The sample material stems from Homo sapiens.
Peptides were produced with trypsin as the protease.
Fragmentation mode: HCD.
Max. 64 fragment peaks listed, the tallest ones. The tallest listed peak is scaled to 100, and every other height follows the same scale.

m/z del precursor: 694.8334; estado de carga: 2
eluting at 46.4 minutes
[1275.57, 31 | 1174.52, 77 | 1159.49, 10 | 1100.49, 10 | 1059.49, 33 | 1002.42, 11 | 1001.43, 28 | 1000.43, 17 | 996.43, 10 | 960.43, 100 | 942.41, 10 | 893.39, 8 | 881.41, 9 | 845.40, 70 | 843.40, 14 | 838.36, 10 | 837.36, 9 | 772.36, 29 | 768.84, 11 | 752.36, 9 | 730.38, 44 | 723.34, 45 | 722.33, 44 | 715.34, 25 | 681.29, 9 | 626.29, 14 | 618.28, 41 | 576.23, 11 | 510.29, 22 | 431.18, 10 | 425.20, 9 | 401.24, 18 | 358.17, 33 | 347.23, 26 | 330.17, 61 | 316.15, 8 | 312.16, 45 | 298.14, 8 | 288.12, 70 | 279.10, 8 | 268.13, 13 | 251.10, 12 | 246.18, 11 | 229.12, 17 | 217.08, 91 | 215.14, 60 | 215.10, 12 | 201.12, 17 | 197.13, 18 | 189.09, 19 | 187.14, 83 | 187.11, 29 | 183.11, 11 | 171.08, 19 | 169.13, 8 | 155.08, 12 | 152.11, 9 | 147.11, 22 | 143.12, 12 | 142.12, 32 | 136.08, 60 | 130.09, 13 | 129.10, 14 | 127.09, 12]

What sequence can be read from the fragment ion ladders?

The neutral mass calculated from the precursor m/z 694.8334 and charge 2+ is 1387.652 Da.

Stepping through the y ions from the C-terminus, beginning from water plus a proton (19.018):
y1 147.11: +128.09 = K
y2 246.18: +99.07 = V
y3 347.23: +101.05 = T
y4 510.29: +163.06 = Y
y6 730.38: +220.09 = a gap that could be G + Y
y7 845.40: +115.02 = a gap consistent with D
y8 960.43: +115.03 = D
y9 1059.49: +99.06 = V
y10 1174.52: +115.03 = D
y11 1275.57: +101.05 = T
Between the last y ion and the whole peptide (MH+): 113.09 = L/I

b series from the N-terminal end, starting value H+ (1.007):
b2 215.14: +214.13 = a gap that could be L/I + T
b3 330.17: +115.03 = D

What the steps support is LTDVD<gap 115.02><gap 220.09>YTVK; they leave the rest open. Read L as L or I.

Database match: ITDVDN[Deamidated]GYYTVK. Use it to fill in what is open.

N[Deamidated] weighs 115.027, for the gap of 115.02.
GY weighs 220.085, for the gap of 220.09.
Peptide mass: 1387.651 Da (calculated).

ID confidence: almost certain, 99%
Fragment matches: y1-H2O = 129.10 | y1-NH3 = 130.09 | Y immonium = 136.08 | y1 = 147.11 | internal TV-H2O = 183.11 | a2 = 187.14 | internal TD-CO = 189.09 | b2-H2O = 197.13 | internal TV = 201.12 | b2 = 215.14 | internal TD = 217.08 | y2 = 246.18 | internal TDV-H2O = 298.14 | b3-H2O = 312.16 | internal TDV = 316.15 | b3 = 330.17 | y3 = 347.23 | internal TDVD = 431.18 | y4 = 510.29 | y6 = 730.38 | y7 = 845.40 | y8-H2O = 942.41 | y8 = 960.43 | y9 = 1059.49 | y10 = 1174.52 | y11 = 1275.57